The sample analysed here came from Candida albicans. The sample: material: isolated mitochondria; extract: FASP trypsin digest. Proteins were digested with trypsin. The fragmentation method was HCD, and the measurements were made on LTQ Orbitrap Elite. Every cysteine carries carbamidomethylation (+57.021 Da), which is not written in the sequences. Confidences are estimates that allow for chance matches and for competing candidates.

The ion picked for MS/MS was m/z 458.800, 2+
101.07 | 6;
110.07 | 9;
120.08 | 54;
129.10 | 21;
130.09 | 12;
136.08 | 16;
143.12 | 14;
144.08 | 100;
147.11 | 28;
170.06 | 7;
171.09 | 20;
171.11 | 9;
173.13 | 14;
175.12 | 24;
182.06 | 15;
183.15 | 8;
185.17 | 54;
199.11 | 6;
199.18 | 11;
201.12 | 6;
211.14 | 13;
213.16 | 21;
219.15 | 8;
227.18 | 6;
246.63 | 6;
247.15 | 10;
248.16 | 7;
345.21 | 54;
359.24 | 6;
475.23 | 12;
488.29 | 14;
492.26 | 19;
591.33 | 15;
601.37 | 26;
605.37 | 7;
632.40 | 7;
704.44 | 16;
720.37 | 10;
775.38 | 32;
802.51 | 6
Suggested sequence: VIVFLPTK
Certainty: 99%
Modifications: none; Calculated monoisotopic mass: 915.5793 Da; Explained intensity: 37%; Cleavages seen: 5 of 7; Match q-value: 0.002; Organism: Candida albicans
Annotation:
120.08 → immonium F
129.10 → y1-H2O
130.09 → y1-NH3
147.11 → y1
185.17 → a2
213.16 → b2
248.16 → y2
345.21 → y3
605.37 → y5
704.44 → y6